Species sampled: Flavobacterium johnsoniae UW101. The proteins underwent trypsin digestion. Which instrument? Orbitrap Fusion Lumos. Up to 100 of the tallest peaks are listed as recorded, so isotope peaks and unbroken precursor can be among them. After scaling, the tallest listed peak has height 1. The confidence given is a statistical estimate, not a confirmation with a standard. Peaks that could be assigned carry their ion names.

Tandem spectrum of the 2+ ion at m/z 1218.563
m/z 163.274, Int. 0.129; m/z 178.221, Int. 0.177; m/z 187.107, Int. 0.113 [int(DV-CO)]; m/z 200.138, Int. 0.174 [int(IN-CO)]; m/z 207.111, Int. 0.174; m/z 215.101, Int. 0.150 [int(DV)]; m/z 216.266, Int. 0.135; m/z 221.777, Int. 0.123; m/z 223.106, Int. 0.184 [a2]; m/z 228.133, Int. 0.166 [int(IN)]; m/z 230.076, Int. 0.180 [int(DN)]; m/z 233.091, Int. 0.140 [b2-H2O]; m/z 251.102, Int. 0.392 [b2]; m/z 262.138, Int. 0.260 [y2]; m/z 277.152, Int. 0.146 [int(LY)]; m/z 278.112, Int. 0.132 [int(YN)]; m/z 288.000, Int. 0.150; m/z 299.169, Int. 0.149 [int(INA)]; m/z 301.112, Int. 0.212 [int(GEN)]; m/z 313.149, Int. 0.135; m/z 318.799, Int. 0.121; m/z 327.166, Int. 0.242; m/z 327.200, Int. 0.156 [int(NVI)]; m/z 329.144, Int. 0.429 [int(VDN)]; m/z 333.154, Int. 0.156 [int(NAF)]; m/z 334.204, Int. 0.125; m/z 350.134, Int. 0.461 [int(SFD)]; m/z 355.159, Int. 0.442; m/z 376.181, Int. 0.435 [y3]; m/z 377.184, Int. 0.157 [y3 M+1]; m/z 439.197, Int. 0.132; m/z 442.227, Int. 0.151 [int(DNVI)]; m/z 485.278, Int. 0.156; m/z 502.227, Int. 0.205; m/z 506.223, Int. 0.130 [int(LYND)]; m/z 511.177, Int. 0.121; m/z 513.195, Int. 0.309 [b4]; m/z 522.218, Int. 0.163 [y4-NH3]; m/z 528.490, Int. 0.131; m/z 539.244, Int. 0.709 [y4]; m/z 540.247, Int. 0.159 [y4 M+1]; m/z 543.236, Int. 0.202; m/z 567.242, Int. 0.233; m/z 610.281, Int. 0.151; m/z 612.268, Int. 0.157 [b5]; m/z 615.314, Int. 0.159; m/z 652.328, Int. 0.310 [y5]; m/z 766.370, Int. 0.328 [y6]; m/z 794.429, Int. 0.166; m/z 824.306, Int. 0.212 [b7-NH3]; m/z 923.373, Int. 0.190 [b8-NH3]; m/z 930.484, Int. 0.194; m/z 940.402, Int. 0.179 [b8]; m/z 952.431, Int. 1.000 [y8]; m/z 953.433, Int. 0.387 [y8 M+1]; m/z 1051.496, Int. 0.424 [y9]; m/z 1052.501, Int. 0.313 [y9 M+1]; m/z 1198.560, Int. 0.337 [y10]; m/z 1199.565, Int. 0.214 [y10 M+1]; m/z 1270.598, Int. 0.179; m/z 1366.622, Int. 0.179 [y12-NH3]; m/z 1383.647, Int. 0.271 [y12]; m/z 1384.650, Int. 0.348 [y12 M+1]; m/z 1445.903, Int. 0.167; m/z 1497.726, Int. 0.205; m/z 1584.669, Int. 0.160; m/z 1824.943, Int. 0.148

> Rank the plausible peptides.
YSFDVDNVINAFVGENLYNDK - high, 99%